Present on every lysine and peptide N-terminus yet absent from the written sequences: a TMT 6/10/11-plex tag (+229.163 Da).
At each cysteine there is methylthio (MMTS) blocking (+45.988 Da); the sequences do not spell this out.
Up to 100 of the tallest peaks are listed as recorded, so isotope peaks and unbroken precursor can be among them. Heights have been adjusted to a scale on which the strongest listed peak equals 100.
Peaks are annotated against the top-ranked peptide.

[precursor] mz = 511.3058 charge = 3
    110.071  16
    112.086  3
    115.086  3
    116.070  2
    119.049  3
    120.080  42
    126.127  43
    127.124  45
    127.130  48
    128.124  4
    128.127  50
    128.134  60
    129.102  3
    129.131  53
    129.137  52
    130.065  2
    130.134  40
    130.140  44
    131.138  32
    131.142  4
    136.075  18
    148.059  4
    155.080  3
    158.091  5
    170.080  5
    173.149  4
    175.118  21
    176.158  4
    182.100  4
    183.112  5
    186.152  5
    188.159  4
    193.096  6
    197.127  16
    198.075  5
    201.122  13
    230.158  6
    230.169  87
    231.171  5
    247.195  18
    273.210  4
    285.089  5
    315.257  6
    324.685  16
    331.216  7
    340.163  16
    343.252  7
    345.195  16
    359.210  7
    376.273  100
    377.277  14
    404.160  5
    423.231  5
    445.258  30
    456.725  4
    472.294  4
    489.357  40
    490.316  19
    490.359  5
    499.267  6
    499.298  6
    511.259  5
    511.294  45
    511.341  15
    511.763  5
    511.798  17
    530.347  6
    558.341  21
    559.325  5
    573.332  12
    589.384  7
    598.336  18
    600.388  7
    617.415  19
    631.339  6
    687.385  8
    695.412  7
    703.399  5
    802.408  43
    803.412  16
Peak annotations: 376.273 y1, 489.357 y2, 617.415 y3, 331.216 b1, 445.258 b2, 558.341 b3, 687.385 b4, 802.408 b5, 600.388 y3-NH3, 530.347 a3, 230.169 tag ion, 126.127 tag reporter, 127.124 tag reporter, 127.130 tag reporter, 128.124 tag reporter, 128.127 tag reporter, 128.134 tag reporter, 129.131 tag reporter, 129.137 tag reporter, 130.134 tag reporter, 130.140 tag reporter, 131.138 tag reporter, 131.142 tag reporter, 231.171 tag ion M+1, 377.277 y1 M+1, 490.359 y2 M+1, 803.412 b5 M+1
Likeliest peptide: TNIEDLQIK
Match probability: 99%
Alternative assignments: none
Modified residues: only the fixed ones
Chemical formula: C62[13C]8H120N14[15N]2O21
Mass error: -4.4 ppm
Measured neutral mass: 1530.896 Da
Order taken from the database: none

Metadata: The study covers Mus musculus and Rattus norvegicus. Protein digestion was performed with trypsin. MS instrument: Q Exactive HF.